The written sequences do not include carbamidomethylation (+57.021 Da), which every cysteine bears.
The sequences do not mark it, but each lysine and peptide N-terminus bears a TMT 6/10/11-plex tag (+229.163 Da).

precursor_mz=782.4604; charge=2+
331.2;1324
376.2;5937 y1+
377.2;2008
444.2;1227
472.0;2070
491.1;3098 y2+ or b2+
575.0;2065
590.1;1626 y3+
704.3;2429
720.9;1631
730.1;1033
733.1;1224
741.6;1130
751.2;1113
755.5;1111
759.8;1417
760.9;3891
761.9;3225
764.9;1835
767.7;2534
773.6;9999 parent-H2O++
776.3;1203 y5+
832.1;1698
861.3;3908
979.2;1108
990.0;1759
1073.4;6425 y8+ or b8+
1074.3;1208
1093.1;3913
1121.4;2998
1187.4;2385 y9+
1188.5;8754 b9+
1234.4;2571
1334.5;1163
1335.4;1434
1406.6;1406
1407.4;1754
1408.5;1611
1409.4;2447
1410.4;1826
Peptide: FNPSLSVVDK
Match confidence: 0.95
Mods: only the fixed ones
Theoretical neutral mass: 1562.9074 Da
Share of listed intensity explained: 39%
Backbone bonds with an ion: 4 of 9
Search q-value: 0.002
Neutral mass: 1562.906 Da
Order not fixed by the main ion series: N2-L5, S6-V7, V8-D9

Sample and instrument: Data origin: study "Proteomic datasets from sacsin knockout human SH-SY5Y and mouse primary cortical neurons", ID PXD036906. The sample derives from Mus musculus. The proteins had been digested by trypsin. These are CID spectra. Expect fragment mass errors of up to 0.5 m/z.